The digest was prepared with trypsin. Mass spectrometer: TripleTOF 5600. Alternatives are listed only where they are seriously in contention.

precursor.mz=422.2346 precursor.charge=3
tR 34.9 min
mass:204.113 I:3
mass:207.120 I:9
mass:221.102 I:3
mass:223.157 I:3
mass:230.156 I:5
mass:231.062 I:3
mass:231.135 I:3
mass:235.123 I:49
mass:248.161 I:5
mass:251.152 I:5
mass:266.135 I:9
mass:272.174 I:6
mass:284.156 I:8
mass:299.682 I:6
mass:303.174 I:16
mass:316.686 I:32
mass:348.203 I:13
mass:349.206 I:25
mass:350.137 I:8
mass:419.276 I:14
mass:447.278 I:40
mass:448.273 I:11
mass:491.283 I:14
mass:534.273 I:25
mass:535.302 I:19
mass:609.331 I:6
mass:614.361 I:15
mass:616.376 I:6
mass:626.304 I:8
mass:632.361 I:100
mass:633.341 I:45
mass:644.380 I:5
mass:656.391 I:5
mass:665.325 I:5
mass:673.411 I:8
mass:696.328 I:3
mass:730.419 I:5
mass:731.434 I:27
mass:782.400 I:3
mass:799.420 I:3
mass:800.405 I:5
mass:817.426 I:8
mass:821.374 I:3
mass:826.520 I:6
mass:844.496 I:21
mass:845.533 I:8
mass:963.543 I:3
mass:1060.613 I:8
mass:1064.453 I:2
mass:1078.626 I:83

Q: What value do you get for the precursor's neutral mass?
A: 1263.682 Da, which is the difference m/z − 1.00728 multiplied by 3.

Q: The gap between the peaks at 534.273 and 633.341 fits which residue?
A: The spacing of 99.068 matches valine (V), whose residue mass is 99.068.

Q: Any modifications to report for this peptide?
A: No, there is none to report.

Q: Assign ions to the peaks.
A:
mz,ion
248.161,y2 +TK
349.206,y3 +T
448.273,y4 +V
535.302,y5 +S
632.361,y6 +P
316.686,y6²⁺
731.434,y7 +V
491.283,y9²⁺ +HL
1078.626,y10 +P
534.273,b5
633.341,b6 +V
817.426,b8 +PS
231.135,y2-NH3
614.361,y6-H2O
826.520,y8-H2O
1060.613,y10-H2O
799.420,b8-H2O
223.157,int HL-CO
251.152,int HL
348.203,int PHL

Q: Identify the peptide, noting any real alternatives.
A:
- ADPHLVPSVTTK - 99%

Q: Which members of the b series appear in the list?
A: b5, b6 and b8.

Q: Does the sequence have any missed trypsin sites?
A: No.

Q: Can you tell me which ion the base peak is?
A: The signal at m/z 632.361 corresponds to y6, namely the last 6 residues (PSVTTK), charge 1+.

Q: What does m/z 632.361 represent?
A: Ion y6 is the peak at m/z 632.361: the last 6 residues (PSVTTK), charge 1+.